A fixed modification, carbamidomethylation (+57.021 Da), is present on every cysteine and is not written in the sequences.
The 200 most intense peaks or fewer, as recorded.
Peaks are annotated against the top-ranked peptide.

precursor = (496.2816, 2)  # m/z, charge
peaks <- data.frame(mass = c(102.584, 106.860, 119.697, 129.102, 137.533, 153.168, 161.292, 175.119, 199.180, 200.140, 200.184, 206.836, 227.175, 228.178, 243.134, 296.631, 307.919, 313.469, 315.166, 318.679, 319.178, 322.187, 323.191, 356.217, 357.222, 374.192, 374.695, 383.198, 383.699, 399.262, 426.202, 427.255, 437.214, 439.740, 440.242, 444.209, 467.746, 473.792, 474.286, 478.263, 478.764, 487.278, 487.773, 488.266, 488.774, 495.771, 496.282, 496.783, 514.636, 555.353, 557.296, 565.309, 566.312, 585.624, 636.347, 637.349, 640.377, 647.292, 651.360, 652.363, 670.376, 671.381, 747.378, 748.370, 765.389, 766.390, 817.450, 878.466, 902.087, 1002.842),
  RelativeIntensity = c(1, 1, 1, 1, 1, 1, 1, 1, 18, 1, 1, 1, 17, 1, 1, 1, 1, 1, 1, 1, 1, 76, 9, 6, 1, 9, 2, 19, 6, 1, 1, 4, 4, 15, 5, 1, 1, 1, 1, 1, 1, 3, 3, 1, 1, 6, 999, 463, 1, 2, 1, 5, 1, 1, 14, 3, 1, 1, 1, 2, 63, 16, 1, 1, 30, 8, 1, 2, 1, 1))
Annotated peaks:
496.282  precursor(2+)
496.783  precursor(2+) isotope
322.187  y2
670.376  b6
765.389  y6
383.198  y6(2+)
199.180  a2
227.175  b2
671.381  b6 isotope
439.740  y7(2+)
636.347  y5
323.191  y2 isotope
374.192  y6-H2O(2+)
766.390  y6 isotope
356.217  b3
383.699  y6(2+) isotope
440.242  y7(2+) isotope
565.309  y4
437.214  y3
427.255  b4
637.349  y5 isotope
487.278  precursor-H2O(2+)
487.773  precursor-NH3(2+)
374.695  y6-H2O(2+) isotope
555.353  b5
652.363  b6-H2O
878.466  y7
444.209  internal EAKD
228.178  b2 isotope
200.184  a2 isotope
566.312  y4 isotope
357.222  b3 isotope
175.119  y1
747.378  y6-H2O
315.166  internal AKD
243.134  internal LE
318.679  y5(2+)
817.450  b7
200.140  internal AK
399.262  a4
Sequence: LLEAKDFR
ID confidence: 99%
Mods: none | Molecular formula: C45H74N12O13 | Precursor error: -1.2 ppm | Intensity explained: 99% | Neutral mass: 990.549 Da | Order taken from the database: none

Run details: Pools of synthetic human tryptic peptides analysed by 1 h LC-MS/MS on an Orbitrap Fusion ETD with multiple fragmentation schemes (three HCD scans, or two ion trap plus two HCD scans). Fragment ions were generated by HCD. No biological sample was used; the peptides were synthesised.